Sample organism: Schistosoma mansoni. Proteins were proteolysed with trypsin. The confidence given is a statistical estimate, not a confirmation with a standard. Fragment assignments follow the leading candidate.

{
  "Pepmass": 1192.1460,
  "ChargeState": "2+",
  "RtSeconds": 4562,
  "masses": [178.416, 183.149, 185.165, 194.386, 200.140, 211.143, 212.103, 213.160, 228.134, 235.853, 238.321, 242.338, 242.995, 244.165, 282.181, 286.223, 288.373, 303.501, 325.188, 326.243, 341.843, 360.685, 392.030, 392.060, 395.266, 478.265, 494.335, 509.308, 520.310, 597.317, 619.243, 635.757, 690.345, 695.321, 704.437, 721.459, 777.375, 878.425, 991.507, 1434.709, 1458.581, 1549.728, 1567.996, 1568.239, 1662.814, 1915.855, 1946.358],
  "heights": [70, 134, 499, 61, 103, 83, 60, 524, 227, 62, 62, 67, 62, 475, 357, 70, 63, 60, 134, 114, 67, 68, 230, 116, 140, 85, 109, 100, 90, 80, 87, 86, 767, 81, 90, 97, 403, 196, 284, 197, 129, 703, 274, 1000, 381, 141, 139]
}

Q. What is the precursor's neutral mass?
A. Taking the proton mass 1.00728 off the m/z and then multiplying by 2 gives 2382.277 Da.

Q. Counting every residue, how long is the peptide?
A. The peptide has 22 residues.

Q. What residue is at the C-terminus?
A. Lysine, K.

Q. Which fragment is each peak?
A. y6 690.345, y14 1549.728, b2 213.160, a2 185.165, y2 244.165, y7 777.375, y15 1662.814, PLA internal 282.181, y9 991.507, IN internal 228.134, y13 1434.709, y8 878.425, PLAI internal 395.266, PL-CO internal 183.149, INP internal 325.188, b3 326.243, IN-CO internal 200.140, b7 721.459, b5-NH3 520.310, b7-NH3 704.437, y4 478.265, PL internal 211.143, NP internal 212.103

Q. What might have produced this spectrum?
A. VIINPLAIDSNELLTSPDSFPK (prob. 0.99)

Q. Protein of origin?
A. Basement membrane-specific heparan sulfate proteoglycan core protein (A0A5K4F322), residues 3608 to 3629; the same sequence is also encoded elsewhere (other genes: 1).

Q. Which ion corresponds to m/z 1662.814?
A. The ion y15 accounts for m/z 1662.814: the last 15 residues (IDSNELLTSPDSFPK), charge 1+.

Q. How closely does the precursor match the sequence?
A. Compared with the calculated m/z (1192.1414), the error amounts to +3.9 ppm.

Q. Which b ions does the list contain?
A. b2, b3 and b7.